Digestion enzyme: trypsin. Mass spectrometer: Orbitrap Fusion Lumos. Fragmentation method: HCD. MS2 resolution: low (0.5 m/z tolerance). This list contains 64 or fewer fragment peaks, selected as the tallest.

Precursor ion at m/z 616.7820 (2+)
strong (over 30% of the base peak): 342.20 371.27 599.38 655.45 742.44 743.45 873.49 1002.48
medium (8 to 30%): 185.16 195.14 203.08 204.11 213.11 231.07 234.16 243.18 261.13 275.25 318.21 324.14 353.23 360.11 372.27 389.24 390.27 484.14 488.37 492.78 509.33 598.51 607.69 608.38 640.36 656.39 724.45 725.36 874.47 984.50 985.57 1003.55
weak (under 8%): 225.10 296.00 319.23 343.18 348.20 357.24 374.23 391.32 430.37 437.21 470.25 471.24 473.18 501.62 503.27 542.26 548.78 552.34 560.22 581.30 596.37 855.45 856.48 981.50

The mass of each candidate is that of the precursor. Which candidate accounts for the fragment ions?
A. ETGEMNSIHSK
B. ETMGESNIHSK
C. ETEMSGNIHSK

Which one? C, ETEMSGNIHSK. Matching the b and y ions to the spectrum gives 9 for A, 9 for B and 13 for C.

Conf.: 99%
Fragment matches: a(2) = 203.08 | b(2)-18 = 213.11 | b(2) = 231.07 | y(2) = 234.16 | b(3)-18 = 342.20 | y(3)-18 = 353.23 | b(3) = 360.11 | y(3) = 371.27 | y(8)^2 = 437.21 | b(4)-18 = 473.18 | y(10)^2 = 552.34 | b(5)-18 = 560.22 | y(5)-17 = 581.30 | y(5) = 598.51 | p-18^2 = 607.69 | y(6) = 655.45 | y(6)+i = 656.39 | y(7)-18 = 724.45 | y(7) = 742.44 | y(7)+i = 743.45 | y(8)-18 = 855.45 | y(8) = 873.49 | y(8)+i = 874.47 | b(9)-18 = 981.50 | y(9)-18 = 984.50 | y(9) = 1002.48 | y(9)+i = 1003.55